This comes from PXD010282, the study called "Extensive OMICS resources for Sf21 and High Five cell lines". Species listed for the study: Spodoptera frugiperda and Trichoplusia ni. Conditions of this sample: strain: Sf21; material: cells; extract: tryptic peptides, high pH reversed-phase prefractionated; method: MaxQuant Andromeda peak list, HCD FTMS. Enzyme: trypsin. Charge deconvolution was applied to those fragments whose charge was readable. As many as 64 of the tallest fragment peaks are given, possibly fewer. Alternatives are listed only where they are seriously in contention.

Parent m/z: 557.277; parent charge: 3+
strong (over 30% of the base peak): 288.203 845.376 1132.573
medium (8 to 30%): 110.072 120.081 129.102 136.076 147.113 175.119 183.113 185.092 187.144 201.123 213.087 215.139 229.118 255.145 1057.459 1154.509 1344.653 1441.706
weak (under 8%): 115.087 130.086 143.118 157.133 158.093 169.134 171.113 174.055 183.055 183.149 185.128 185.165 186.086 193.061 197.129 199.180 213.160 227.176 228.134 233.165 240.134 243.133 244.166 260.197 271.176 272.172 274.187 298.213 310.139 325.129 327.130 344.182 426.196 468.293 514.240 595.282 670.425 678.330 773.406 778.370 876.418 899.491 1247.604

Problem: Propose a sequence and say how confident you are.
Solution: {"IDPPDPTRPDYDIR": 0.99}

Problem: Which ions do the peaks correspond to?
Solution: 136.076 (imm(Y)); 158.093 (y1-NH3); 175.119 (y1); 185.092 (int(DP-CO)); 201.123 (a2); 213.087 (int(DP)); 229.118 (b2); 271.176 (y2-NH3); 288.203 (y2); 310.139 (int(DPP)); 778.370 (y6); 1132.573 (y9); 1247.604 (y10); 1344.653 (y11); 1441.706 (y12)

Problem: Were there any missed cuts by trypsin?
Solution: No, none.

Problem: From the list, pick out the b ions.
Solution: b2.